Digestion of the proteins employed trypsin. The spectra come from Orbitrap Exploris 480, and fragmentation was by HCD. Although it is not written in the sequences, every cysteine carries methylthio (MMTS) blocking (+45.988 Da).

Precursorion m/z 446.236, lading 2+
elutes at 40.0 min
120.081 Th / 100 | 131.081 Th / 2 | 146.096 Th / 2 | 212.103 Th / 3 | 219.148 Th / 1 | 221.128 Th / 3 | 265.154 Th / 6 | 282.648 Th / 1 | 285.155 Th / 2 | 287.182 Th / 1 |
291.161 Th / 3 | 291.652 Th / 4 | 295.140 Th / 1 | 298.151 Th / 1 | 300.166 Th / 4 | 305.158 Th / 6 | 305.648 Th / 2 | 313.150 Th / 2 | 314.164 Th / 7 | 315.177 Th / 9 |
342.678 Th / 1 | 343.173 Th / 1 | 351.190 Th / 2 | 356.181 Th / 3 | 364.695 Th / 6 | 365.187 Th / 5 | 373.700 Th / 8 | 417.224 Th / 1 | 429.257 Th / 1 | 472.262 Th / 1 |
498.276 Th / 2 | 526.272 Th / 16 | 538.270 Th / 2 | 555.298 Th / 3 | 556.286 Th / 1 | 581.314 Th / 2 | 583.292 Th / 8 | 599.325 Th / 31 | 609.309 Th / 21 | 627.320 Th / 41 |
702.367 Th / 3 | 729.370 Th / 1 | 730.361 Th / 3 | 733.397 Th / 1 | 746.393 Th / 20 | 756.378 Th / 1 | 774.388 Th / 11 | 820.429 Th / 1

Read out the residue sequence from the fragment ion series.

For the precursor at m/z 446.236 in charge state 2+, the neutral mass is 890.457 Da.

y series, C-terminal end first, starting from the mass of water plus a proton (19.018):
y2 265.154: +246.136 = a gap that could be F + V
y(n) 733.397: +468.243 = unidentified residues
y(n) 820.429: +87.032 = S
From the last y ion to the intact peptide (MH+): 71.04 = A

For the b series, read from the N-terminus and start from a proton (1.007):
b(n) 315.177: +314.170 = a gap that could be K + W
b(n) 526.272: +211.095 = a gap that could be N + P
b(n) 627.320: +101.048 = T
b(n) 774.388: +147.068 = F
Subtract the last b ion from the whole peptide (MH+, less water): 99.07 = V

From b 315.177, y 733.397 and the neutral mass: 156.10 = R

The steps fix ASR<gap 211.095>TFV, where a mass stands for residues that they leave open.

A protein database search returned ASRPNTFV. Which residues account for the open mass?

The gap of 211.095 is PN, calculated 211.096.
Total: 890.461 Da calculated, 890.457 Da from the precursor.

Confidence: secure, 99%
Marked peaks: 120.081 = imm. F; 627.320 = b6; 599.325 = a6; 609.309 = b6-H2O; 746.393 = a7; 526.272 = b5; 774.388 = b7; 315.177 = b3; 314.164 = b6++; 265.154 = y2; 305.158 = b6-H2O++; 212.103 = int PN; 498.276 = a5; 305.648 = b6-NH3++; 313.150 = int PNT; 131.081 = a2; 733.397 = y6; 287.182 = a3; 295.140 = int PNT-H2O; 756.378 = b7-H2O; 820.429 = y7; 298.151 = b3-NH3